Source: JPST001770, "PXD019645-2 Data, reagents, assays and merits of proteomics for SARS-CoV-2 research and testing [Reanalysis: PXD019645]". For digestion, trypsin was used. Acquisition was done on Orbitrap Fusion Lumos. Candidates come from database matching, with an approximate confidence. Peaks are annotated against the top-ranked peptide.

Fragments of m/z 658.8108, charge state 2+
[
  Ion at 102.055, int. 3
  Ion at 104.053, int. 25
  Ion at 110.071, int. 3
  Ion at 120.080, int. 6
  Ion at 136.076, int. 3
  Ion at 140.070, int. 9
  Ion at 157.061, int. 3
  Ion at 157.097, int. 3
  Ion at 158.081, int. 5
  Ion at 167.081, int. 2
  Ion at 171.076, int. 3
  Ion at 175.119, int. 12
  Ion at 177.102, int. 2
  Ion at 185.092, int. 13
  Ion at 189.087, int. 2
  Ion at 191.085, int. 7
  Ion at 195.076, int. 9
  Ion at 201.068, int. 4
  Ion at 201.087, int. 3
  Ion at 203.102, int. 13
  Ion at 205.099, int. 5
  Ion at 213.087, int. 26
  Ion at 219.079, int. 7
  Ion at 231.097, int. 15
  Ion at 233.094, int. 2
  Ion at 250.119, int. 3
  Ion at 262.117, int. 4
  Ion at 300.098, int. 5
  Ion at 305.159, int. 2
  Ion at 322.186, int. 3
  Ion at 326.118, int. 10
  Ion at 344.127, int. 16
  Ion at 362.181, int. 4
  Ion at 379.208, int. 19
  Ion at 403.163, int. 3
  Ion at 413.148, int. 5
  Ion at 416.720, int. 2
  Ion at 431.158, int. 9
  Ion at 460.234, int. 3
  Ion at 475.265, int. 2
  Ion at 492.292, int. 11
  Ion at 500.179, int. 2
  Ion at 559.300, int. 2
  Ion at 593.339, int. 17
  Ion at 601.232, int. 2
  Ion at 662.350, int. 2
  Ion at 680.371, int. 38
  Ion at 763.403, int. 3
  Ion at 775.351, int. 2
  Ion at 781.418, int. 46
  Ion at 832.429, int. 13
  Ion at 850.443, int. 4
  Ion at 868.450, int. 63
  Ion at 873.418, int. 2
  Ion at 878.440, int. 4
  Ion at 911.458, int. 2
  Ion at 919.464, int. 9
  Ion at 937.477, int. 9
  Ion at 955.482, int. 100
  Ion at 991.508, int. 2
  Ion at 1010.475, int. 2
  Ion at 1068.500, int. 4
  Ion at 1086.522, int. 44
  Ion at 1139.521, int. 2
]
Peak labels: 175.119 = y1 +R, 322.186 = y2 +F, 379.208 = y3 +G, 492.292 = y4 +L, 593.339 = y5 +T, 680.371 = y6 +S, 781.418 = y7 +T, 868.450 = y8 +S, 955.482 = y9 +S, 1086.522 = y10 +M, 231.097 = b2 +ET, 305.159 = y2-NH3, 362.181 = y3-NH3, 475.265 = y4-NH3, 763.403 = y7-H2O, 850.443 = y8-H2O, 937.477 = y9-H2O, 213.087 = b2-H2O, 344.127 = b3-H2O, 431.158 = b4-H2O, 102.055 = a1, 203.102 = a2, 171.076 = internal ST-H2O, 189.087 = internal ST, 191.085 = internal MS-CO, 201.068 = internal MS-H2O, 205.099 = internal TM-CO, 219.079 = internal MS, 233.094 = internal TM, 104.053 = imm. M, 120.080 = imm. F
Leading candidate: ETMSSTSTLGFR, 0.99
PTMs: none
Elemental formula: C54H89N15O21S
Calculated monoisotopic mass: 1315.6078 Da
Bond coverage: 10 of 11
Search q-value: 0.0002
Measured neutral mass: 1315.607 Da